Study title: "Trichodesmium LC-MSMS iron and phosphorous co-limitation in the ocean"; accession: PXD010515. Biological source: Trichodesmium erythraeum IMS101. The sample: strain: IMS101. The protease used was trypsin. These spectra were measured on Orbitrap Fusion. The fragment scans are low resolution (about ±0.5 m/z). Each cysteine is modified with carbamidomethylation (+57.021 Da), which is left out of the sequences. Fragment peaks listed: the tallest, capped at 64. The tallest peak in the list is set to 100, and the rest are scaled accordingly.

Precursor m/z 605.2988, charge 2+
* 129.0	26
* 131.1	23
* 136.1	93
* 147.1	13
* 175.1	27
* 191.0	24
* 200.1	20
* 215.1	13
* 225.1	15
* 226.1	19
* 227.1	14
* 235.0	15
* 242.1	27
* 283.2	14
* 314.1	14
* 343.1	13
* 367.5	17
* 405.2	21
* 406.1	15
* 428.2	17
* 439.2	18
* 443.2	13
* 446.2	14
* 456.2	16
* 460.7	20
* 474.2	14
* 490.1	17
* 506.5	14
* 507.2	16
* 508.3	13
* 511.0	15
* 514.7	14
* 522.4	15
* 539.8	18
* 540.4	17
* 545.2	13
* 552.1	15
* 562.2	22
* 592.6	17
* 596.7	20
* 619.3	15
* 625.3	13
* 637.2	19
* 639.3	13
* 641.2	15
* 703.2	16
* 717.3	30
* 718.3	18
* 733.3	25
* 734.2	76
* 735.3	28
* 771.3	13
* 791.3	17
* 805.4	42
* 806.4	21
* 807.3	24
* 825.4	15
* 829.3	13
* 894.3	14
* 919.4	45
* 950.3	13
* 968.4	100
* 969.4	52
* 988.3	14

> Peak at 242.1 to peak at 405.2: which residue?
A residue mass of 163.1, that of tyrosine (Y), matches the observed gap of 163.1.

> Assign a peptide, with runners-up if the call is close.
- LQYAPEEFGR: 0.99

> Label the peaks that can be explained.
968.4 -> y8, 136.1 -> imm(Y), 734.2 -> y6, 969.4 -> y8 M+1, 805.4 -> y7, 735.3 -> y6 M+1, 175.1 -> y1, 242.1 -> b2, 806.4 -> y7 M+1, 405.2 -> b3, 637.2 -> y5, 490.1 -> y4-18, 225.1 -> b2-17, 215.1 -> y2-17

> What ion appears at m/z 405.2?
mz=405.2; ion=b3; description=the first 3 residues (LQY), charge 1+

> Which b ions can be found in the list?
b2 and b3.

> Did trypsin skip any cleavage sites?
None.

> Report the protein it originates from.
Alpha-2-macroglobulin-like (Tery_0303, Q119P2), residues 1851 to 1860.